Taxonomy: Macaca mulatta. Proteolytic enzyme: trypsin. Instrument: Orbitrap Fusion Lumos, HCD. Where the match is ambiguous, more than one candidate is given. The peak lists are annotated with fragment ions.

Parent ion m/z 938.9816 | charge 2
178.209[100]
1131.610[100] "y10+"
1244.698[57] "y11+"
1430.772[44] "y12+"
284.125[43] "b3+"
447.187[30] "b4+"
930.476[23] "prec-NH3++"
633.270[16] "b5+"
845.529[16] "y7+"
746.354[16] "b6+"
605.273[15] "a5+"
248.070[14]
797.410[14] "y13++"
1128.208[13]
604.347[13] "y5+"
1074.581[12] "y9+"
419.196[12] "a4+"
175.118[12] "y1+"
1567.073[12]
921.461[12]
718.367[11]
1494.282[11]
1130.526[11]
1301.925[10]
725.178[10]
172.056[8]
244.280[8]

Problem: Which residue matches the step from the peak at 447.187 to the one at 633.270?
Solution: The two peaks differ by 186.083; this matches tryptophan (W), residue mass 186.079.

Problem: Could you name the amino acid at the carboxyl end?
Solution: R, that is, arginine.

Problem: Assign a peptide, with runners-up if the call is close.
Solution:
1) PGEYWLGNDKISQLTR | 99%

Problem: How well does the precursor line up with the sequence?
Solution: The m/z should be 938.9812 in theory, so the error is +0.4 ppm.

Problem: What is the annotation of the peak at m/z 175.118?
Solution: m/z 175.118 represents y1+, namely the last residue (R), charge 1+.

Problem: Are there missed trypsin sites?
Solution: The peptide has 1, after K10.